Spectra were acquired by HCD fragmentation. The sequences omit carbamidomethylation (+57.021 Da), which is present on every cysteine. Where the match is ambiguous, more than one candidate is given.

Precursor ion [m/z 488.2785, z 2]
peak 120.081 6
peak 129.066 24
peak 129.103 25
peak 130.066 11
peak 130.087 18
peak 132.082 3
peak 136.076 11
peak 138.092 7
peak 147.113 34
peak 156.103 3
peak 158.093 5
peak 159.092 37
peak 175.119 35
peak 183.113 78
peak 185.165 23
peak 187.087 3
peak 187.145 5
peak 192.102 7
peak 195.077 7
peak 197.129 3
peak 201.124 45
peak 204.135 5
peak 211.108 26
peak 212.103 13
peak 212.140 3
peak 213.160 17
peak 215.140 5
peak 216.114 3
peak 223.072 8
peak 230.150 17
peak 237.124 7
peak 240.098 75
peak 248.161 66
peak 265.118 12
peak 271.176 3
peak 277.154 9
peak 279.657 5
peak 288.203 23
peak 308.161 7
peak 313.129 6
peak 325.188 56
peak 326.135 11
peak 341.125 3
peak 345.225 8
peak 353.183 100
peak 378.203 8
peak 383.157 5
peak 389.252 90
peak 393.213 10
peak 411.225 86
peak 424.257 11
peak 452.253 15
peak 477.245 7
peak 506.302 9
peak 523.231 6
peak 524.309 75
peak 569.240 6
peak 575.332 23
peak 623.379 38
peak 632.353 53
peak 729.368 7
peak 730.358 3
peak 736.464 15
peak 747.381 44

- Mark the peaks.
  147.113: y1 +K
248.161: y2 +T
411.225: y3 +Y
524.309: y4 +I
623.379: y5 +V
736.464: y6 +I
240.098: b2 +[Gln->pyro-Glu]-QQ
353.183: b3 +I
452.253: b4 +V
129.103: y1-H2O
130.087: y1-NH3
230.150: y2-H2O
393.213: y3-H2O
506.302: y4-H2O
223.072: b2-NH3
212.103: a2
325.188: a3
424.257: a4
185.165: int. IV-CO
213.160: int. IV
237.124: int. YT-CO
265.118: int. YT
277.154: int. IY
378.203: int. IYT
136.076: imm. Y

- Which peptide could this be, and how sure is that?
  [Gln->pyro-Glu]-QQIVIYTK
Estimated probability: 99%

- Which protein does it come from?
  Tetraspanin-5 (TSPAN5, P62079), residues 212 to 219.

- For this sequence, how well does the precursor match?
  The calculated value is m/z 488.2791, and the resulting error is -1.3 ppm.